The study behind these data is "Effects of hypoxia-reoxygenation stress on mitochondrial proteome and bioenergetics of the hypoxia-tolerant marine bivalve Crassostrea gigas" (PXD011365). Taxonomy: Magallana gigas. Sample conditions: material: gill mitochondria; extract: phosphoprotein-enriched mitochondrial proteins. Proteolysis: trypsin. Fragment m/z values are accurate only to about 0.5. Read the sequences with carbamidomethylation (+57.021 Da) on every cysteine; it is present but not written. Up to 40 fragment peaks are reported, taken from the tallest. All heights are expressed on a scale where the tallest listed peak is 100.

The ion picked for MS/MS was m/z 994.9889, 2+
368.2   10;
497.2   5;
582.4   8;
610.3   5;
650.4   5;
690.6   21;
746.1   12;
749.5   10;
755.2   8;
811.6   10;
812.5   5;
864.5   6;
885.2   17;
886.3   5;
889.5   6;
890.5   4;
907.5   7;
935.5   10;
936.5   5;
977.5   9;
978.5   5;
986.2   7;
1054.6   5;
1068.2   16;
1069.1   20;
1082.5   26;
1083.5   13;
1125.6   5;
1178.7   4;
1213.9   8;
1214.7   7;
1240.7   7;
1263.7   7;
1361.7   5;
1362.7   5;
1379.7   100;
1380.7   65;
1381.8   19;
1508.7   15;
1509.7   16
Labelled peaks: 650.4 [y5]; 749.5 [y6 +V]; 864.5 [y7 +D]; 935.5 [y8 +A]; 1082.5 [y9 +F]; 1379.7 [y12 +PTV]; 690.6 [y12++]; 1508.7 [y13 +E]; 755.2 [y13++]; 811.6 [y14++ +I]; 885.2 [y15++ +F]; 368.2 [b3 +GYF]; 610.3 [b5 +IE]; 907.5 [b8 +PTV]; 1054.6 [b9 +F]; 1125.6 [b10 +A]; 1240.7 [b11 +D]; 1361.7 [y12-H2O]; 746.1 [y13-H2O++]; 889.5 [b8-H2O]; 582.4 [a5]; 986.2 [precursor-H2O++]; 936.5 [y8 M+1]; 1083.5 [y9 M+1]; 1380.7 [y12 M+1]; 1509.7 [y13 M+1]
Proposed peptide: GYFIEPTVFADVKDEMK (99%)
Elemental formula: C92H137N19O28S
Theoretical neutral mass: 1987.9601 Da
Mass error: +1.6 ppm
Intensity explained: 77%
Cleavages seen: 9 of 16
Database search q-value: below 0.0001
Residues whose order the peaks leave open: G1-Y2, P6-V8, K13-K17